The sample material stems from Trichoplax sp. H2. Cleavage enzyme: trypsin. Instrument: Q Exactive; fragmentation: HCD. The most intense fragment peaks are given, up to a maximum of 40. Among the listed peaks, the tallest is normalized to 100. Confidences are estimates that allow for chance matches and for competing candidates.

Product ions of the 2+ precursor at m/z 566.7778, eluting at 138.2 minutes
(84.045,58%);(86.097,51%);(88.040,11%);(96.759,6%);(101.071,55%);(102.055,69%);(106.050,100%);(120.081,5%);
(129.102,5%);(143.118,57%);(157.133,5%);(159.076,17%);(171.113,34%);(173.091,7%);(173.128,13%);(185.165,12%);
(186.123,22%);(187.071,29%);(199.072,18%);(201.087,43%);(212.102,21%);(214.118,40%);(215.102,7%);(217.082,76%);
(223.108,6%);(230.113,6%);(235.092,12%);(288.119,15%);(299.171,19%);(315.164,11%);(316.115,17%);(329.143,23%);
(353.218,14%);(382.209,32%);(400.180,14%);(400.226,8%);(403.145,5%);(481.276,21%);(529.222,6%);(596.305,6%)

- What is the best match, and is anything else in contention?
  #1 GLQTVNVDAES (0.99)

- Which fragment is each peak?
  106.050 [y1 +S], 235.092 [y2 +E], 171.113 [b2 +GL], 299.171 [b3 +Q], 88.040 [y1-H2O], 217.082 [y2-H2O], 288.119 [y3-H2O], 403.145 [y4-H2O], 382.209 [b4-H2O], 481.276 [b5-H2O], 596.305 [b6-NH3], 143.118 [a2], 159.076 [int. DA-CO], 173.091 [int. AE-CO], 186.123 [int. VN-CO], 187.071 [int. DA], 201.087 [int. AE], 212.102 [int. QT-H2O], 214.118 [int. VN], 215.102 [int. VD], 230.113 [int. QT], 315.164 [int. TVN], 316.115 [int. DAE], 329.143 [int. NVD], 400.180 [int. NVDA], 84.045 [imm. E-H2O], 86.097 [imm. L/I], 101.071 [imm. Q], 102.055 [imm. E]